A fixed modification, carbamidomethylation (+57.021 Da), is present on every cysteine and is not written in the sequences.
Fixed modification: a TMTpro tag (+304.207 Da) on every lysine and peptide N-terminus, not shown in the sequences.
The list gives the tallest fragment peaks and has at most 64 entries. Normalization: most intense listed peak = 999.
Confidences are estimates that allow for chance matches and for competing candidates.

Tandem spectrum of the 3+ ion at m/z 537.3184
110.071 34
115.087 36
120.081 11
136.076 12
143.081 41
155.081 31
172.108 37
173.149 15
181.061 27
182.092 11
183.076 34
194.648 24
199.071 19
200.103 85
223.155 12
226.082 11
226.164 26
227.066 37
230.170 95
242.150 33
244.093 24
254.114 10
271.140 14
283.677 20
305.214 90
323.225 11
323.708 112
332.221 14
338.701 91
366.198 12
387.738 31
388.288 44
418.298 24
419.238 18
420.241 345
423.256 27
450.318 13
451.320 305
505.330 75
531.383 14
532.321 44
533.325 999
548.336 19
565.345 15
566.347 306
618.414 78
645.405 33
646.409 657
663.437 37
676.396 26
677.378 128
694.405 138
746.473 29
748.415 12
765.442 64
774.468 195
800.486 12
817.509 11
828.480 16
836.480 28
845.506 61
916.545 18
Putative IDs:
1. DLLQAAQDK, 0.99
Mods: only the fixed ones
Calculated monoisotopic mass: 1608.9332 Da
From protein: Laminin subunit beta-2 (LAMB2, P55268)
Observed mass: 1608.933 Da
Order not fixed by the main ion series: none
Interpreted peaks:
ion	m/z
internal AA-CO	115.087
internal AA	143.081
internal QA-CO	172.108
internal QA	200.103
y1++	226.164
internal LQ	242.150
internal QD	244.093
internal QAA	271.140
y2++	283.677
intact tag	305.214
y3-H2O++	338.701
b1	420.241
y1	451.320
a2	505.330
b2	533.325
y2-H2O	548.336
y2	566.347
a3	618.414
b3	646.409
y3-H2O	676.396
y3-NH3	677.378
y3	694.405
a4	746.473
y4-NH3	748.415
y4	765.442
b4	774.468
a5	817.509
b5-NH3	828.480
y5	836.480
b5	845.506
b6	916.545

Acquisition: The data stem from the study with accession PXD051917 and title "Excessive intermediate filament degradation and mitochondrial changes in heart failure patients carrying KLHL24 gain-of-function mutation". Organism(s): Homo sapiens. The proteins were cleaved with trypsin. Tandem mass spectra were obtained on Orbitrap Exploris 480 by means of HCD fragmentation.